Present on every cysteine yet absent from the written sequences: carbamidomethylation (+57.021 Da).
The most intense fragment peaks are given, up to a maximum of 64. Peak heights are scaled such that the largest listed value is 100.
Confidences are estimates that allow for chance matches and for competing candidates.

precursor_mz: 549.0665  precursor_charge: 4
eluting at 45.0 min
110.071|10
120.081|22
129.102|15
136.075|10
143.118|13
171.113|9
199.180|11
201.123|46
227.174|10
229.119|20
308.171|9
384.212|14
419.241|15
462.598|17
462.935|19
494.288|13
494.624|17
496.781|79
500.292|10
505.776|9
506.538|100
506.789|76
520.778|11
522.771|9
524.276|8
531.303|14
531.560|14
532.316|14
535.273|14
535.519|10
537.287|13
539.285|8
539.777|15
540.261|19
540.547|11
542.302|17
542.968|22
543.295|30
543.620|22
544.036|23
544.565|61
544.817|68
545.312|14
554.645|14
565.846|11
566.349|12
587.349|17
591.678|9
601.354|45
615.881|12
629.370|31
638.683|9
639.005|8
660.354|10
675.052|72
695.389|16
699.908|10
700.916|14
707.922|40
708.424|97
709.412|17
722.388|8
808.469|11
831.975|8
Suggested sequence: AVHLLFRGVAHPSLYLFPR, 90%
Chemical formula: C106H161N29O22; Error: -0.1 ppm; Intensity explained: 52%; Backbone bonds with an ion: 9 of 18; Observed mass: 2192.237 Da; Order taken from the database: L5-H11, P12-S13, F17-R19
Ions assigned:
419.241 y3
532.316 y4
695.389 y5
808.469 y6
496.781 y8^2
591.678 y15^3
629.370 y16^3
675.052 y17^3
506.538 y17^4
531.303 y18^4
171.113 b2
308.171 b3
601.354 b11^2
462.598 b13^3
500.292 b14^3
554.645 b15^3
143.118 a2
544.565 precursor-18^4
544.817 precursor-17^4
110.071 H immonium
120.081 F immonium
136.075 Y immonium
462.935 b13^3 13C
506.789 y17^4 13C

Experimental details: Recorded for this sample: run type: standard. Peptide fragmentation: HCD. These are synthetic peptides, not a digest.